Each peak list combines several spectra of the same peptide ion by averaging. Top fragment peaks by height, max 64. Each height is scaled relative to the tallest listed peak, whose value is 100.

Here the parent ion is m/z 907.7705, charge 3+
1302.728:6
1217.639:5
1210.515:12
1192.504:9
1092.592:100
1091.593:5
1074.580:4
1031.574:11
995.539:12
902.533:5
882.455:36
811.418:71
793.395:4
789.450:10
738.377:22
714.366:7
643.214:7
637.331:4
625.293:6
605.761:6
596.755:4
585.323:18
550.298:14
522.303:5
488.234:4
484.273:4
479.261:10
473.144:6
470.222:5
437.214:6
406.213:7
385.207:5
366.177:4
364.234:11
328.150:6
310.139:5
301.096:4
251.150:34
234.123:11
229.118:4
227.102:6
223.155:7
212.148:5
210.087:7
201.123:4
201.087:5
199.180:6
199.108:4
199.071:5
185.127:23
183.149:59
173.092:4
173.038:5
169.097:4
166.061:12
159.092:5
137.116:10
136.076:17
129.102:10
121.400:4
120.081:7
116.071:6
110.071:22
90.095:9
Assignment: IHLDASMSC(+114.04)AGDPIPLAPETVAER(+114.04)
Confidence in the match: weak
Fragment assignments: 110.071 -> Imm-H; 223.155 -> a2; 251.150 -> b2; 364.234 -> b3; 479.261 -> b4; 522.303 -> a5; 550.298 -> b5; 637.331 -> b6

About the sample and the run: Origin (species): Escherichia coli. Peptides were fragmented with HCD.